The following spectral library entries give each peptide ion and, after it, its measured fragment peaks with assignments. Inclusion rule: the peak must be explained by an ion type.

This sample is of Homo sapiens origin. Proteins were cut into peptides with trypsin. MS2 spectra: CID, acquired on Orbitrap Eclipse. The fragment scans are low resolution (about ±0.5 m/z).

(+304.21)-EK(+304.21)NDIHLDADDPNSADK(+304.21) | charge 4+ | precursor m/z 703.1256
451.4   2605 (y1)
468.4   3174 (y6^2)
525.6   1320 (b8^3)
548.6   4634 (b4^2)
566.5   6304 (y2)
567.4   392 (y2+i)
587.5   2006 (b10^3)
605.0   1159 (b5^2)
625.8   9624 (b11^3)
637.5   3420 (y3)
658.1   1964 (b12^3)
673.5   1659 (b6^2)
725.5   818 (b14^3)
748.9   1613 (b15^3)
787.3   3315 (b16^3 or b8^2)
838.6   778 (y5)
858.1   982 (y13^2)
880.7   1970 (b10^2)
918.7   770 (y6-NH3)
935.7   1827 (y6)
938.3   10000 (b11^2)
1043.7   661 (b13^2)
Confidence: very high

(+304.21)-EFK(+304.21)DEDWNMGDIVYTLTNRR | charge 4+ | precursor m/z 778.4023
434.3   1005 (b1)
565.1   5436 (b4^2)
568.7   9901 (y9^2)
626.0   1054 (y10^2)
687.1   10000 (b6^2)
720.1   884 (y12^2)
837.3   2427 (b8^2)
988.9   8916 (b11^2)
Confidence: very high

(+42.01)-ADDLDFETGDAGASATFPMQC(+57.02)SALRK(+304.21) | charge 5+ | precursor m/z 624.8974
229.2   240 (b2)
344.2   751 (b3)
457.3   1021 (b4)
572.2   1139 (b5)
584.0   990 (y7^2)
601.2   1055 (y13^3)
607.4   371 (y2)
698.2   10000 (y9^2)
719.5   836 (b6)
724.9   836 (y18^3)
752.8   916 (y19-H2O^3 or y19-NH3^3)
758.7   974 (y19^3)
771.7   1935 (y10^2)
822.2   1600 (y11^2)
848.5   318 (b7)
Confidence: very high

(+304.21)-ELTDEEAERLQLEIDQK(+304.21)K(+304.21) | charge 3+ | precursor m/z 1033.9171
434.4   1702 (b1)
547.5   1314 (b2)
763.5   5214 (b4)
764.5   1597 (b4+i)
892.6   1509 (b5)
931.3   4022 (b13^2)
940.5   2784 (y10^2)
987.8   2362 (b14^2)
993.6   1967 (a6)
994.8   4737 (y3-NH3)
1011.9   10000 (y3)
1012.8   3311 (y3+i)
1021.8   1203 (b6)
1104.9   2164 (y13^2)
1126.9   2325 (y4)
1221.8   2138 (b8)
1222.9   1454 (b8+i)
1240.0   1053 (y5)
Confidence: very high